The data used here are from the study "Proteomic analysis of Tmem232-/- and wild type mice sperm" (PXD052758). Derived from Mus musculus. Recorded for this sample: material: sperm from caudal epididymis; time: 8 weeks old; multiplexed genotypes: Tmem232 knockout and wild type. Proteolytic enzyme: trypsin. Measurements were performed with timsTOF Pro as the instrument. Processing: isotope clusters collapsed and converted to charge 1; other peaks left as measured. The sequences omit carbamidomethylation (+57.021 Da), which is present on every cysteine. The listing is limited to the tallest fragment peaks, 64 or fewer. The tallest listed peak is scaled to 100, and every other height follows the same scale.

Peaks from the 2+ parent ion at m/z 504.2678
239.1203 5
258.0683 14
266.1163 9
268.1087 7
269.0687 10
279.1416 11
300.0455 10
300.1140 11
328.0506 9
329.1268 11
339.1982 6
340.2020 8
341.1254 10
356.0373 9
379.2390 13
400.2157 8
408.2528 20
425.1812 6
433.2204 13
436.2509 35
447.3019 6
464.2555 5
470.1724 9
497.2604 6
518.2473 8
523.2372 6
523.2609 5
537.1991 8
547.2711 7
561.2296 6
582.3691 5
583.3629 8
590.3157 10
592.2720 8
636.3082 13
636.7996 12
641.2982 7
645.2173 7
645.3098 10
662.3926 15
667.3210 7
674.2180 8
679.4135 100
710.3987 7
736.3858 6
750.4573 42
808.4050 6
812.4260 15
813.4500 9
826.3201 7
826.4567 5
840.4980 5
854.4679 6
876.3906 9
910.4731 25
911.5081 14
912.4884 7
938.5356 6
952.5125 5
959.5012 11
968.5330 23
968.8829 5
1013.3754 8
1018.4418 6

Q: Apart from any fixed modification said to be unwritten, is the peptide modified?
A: No, none.

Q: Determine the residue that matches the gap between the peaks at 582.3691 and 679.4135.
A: The match is proline (P): gap 97.0444, residue mass 97.0528.

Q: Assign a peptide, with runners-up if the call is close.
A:
1. PCAPPLQPK: almost certain, 99%

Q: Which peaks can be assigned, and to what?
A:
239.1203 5 ?
258.0683 14 ?
266.1163 9 ?
268.1087 7 ?
269.0687 10 ?
279.1416 11 ?
300.0455 10 ?
300.1140 11 ?
328.0506 9 ?
329.1268 11 b3
339.1982 6 ?
340.2020 8 ?
341.1254 10 ?
356.0373 9 ?
379.2390 13 ?
400.2157 8 ?
408.2528 20 ?
425.1812 6 ?
433.2204 13 ?
436.2509 35 ?
447.3019 6 ?
464.2555 5 ?
470.1724 9 ?
497.2604 6 ?
518.2473 8 ?
523.2372 6 b5
523.2609 5 ?
537.1991 8 ?
547.2711 7 ?
561.2296 6 ?
582.3691 5 y5
583.3629 8 ?
590.3157 10 ?
592.2720 8 ?
636.3082 13 b6
636.7996 12 ?
641.2982 7 ?
645.2173 7 ?
645.3098 10 ?
662.3926 15 y6-NH3
667.3210 7 ?
674.2180 8 ?
679.4135 100 y6
710.3987 7 ?
736.3858 6 ?
750.4573 42 y7
808.4050 6 ?
812.4260 15 ?
813.4500 9 ?
826.3201 7 ?
826.4567 5 ?
840.4980 5 ?
854.4679 6 ?
876.3906 9 ?
910.4731 25 y8
911.5081 14 ?
912.4884 7 ?
938.5356 6 ?
952.5125 5 ?
959.5012 11 ?
968.5330 23 ?
968.8829 5 ?
1013.3754 8 ?
1018.4418 6 ?

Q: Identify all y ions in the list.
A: y5, y6, y7 and y8.

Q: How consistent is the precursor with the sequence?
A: By calculation the m/z is 504.2708, which means an error of -5.9 ppm.

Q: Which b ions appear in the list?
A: b3, b5 and b6.